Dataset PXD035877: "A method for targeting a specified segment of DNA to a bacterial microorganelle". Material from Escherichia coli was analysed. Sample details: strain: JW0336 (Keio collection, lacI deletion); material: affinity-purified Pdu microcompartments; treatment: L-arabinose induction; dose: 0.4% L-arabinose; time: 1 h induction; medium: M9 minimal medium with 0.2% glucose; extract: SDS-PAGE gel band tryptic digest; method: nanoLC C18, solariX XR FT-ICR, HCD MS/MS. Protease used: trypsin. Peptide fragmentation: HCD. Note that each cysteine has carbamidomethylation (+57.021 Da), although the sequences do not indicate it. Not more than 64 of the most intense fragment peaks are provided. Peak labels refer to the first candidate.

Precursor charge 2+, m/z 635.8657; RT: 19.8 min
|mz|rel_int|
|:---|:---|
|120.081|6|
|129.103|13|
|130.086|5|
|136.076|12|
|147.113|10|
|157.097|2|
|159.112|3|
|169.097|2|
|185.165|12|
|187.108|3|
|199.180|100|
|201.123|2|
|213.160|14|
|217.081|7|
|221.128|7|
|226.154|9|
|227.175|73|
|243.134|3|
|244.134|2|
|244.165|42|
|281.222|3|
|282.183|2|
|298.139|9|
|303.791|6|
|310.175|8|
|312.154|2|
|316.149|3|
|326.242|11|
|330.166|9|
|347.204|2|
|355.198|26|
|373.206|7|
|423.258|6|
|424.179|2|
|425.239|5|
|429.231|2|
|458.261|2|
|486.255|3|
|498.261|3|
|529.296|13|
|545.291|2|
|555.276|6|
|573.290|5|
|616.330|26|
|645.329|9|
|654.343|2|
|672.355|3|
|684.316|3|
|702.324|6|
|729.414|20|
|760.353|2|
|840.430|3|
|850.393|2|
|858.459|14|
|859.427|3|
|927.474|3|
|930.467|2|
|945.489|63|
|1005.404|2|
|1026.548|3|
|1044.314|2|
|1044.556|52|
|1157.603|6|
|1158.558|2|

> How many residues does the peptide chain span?
Peptide length = 12 residues.

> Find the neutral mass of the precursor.
1269.717 Da = 2 × (m/z − 1.00728).

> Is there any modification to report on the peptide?
No, there is none to report.

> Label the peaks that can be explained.
y1 (147.113), y2 (244.165), y3 (373.206), y5 (529.296), y6 (616.330), y7 (729.414), y8 (858.459), y9 (945.489), y10 (1044.556), b2 (227.175), b3 (326.242), y1-H2O (129.103), y1-NH3 (130.086), y2-H2O (226.154), y3-H2O (355.198), y9-H2O (927.474), y10-H2O (1026.548), a2 (199.180), internal-GV (157.097), internal-VS-CO (159.112), internal-VS-H2O (169.097), internal-LV-CO (185.165), internal-VS (187.108), internal-LS (201.123), internal-LV (213.160), internal-SE (217.081), internal-EL (243.134), internal-VSE-H2O (298.139), internal-SEL-H2O (312.154), internal-VSE (316.149), internal-SEL (330.166), internal-LVSE (429.231)

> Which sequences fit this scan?
LLVSELSGVEPK, very high

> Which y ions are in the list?
y1, y2, y3, y5, y6, y7, y8, y9 and y10.

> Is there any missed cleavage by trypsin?
There are none.

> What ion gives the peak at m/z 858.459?
The signal at m/z 858.459 corresponds to y8, namely the last 8 residues (ELSGVEPK), charge 1+.

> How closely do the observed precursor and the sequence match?
Compared with the calculated m/z (635.8663), the error amounts to -0.9 ppm.